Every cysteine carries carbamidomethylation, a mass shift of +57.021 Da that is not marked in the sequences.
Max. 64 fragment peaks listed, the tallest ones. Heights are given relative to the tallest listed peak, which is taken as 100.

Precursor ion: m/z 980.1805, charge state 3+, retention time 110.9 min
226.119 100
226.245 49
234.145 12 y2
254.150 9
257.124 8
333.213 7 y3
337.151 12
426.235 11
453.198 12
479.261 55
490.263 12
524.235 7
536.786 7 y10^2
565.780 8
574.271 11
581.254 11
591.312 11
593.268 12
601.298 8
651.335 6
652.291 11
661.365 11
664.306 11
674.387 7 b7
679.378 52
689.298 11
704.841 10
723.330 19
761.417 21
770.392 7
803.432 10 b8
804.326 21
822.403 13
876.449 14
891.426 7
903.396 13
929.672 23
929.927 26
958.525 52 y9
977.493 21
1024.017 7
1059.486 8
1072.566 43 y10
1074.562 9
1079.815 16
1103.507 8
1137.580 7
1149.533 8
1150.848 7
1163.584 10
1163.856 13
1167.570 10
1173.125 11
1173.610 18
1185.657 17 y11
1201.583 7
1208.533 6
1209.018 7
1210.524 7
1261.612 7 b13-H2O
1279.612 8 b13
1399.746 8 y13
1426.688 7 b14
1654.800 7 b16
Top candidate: LIGGSFVESQSSSFIDVINPATQEVVSK - 90%
Mass error: +7.7 ppm
Intensity explained: 19%
Bond coverage: 11 of 27
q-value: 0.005
Neutral mass: 2937.520 Da
Termini: one end was not made by the enzyme

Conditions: The sample derives from Arabidopsis thaliana. Sample details: strain: Col-0; genotype: wild type; material: shoot; treatment: abscisic acid (ABA); dose: 50 µM; time: 90 min; extract: phosphopeptide enrichment (HAMMOC). The protease here was trypsin. Precursors were fragmented using HCD; instrument: Q Exactive.